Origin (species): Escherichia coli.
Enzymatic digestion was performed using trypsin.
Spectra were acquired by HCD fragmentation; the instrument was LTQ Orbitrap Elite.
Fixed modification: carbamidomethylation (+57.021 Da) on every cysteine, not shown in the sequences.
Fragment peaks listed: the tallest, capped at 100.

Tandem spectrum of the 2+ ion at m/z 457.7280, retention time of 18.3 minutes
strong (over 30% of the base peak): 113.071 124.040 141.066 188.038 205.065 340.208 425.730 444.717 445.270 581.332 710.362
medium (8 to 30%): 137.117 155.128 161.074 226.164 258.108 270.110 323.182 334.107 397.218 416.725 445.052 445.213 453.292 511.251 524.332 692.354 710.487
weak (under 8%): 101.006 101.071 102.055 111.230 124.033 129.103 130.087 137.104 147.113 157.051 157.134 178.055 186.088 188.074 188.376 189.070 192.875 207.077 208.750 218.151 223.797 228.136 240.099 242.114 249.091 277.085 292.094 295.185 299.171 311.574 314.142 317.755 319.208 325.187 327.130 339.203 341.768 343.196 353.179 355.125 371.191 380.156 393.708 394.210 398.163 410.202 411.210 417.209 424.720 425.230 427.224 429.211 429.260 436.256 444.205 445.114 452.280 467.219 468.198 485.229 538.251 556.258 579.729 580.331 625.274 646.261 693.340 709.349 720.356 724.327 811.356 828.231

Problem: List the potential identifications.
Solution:
1) GM[Oxidation]EGAINAK[Label:13C(6)15N(2)] (99%)

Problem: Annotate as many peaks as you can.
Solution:
m/z 102.055: imm(E)
m/z 137.117: y(1)-H2O
m/z 141.066: b(2)-CH4SO
m/z 155.128: y(1)
m/z 205.065: b(2)
m/z 226.164: y(2)
m/z 240.099: internal EGA-H2O
m/z 258.108: internal EGA
m/z 270.110: b(3)-CH4SO
m/z 299.171: internal AIN
m/z 323.182: y(3)-NH3
m/z 327.130: b(4)-CH4SO
m/z 334.107: b(3)
m/z 340.208: y(3)
m/z 371.191: internal EGAI
m/z 398.163: b(5)-CH4SO
m/z 425.730: p-CH4SO^2
m/z 453.292: y(4)
m/z 511.251: b(6)-CH4SO
m/z 524.332: y(5)

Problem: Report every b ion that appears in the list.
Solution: b2 and b3.

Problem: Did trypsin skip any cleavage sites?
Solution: No missed sites.

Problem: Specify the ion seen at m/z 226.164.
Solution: m/z 226.164 = y(2); the last 2 residues (AK), charge 1+.